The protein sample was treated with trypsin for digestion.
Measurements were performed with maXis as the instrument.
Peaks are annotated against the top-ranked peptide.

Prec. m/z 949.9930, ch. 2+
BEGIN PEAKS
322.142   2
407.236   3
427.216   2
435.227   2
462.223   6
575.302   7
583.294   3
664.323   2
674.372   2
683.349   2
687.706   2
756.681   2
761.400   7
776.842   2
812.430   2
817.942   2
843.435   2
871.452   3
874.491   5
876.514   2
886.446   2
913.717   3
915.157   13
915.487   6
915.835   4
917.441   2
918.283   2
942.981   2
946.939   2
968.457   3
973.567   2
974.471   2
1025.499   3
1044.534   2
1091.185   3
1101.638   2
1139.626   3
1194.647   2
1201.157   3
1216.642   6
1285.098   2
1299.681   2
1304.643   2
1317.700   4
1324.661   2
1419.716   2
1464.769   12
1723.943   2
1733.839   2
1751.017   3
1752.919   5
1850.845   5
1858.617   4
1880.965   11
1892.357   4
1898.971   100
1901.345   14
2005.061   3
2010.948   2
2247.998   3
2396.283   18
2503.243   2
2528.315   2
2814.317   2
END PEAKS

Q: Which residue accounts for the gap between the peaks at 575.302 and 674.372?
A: Peak-to-peak difference 99.070; matches valine (V), residue mass 99.068.

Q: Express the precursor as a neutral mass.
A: Mass (neutral) 1897.971 Da, computed as (m/z − 1.00728) × 2.

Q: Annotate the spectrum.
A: 462.223 y4; 575.302 y5; 674.372 y6; 761.400 y7; 874.491 y8; 973.567 y9; 1101.638 y10; 1216.642 y11; 1317.700 y12; 1464.769 y13; 817.942 y15²⁺; 322.142 b3; 435.227 b4; 683.349 b6; 1025.499 b9; 1324.661 b12; 1299.681 y12-H2O

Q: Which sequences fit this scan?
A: {"YTGIFTDQVLSVLKGEE": "secure, 99%"}

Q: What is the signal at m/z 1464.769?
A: The ion y13 gives the peak at m/z 1464.769; it corresponds to the last 13 residues (FTDQVLSVLKGEE), charge 1+.

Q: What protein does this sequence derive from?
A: Apolipoprotein C-II (APOC2, P02655), residues 85 to 101.

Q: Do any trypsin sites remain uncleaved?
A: Cleavage was missed after K14, for a total of 1.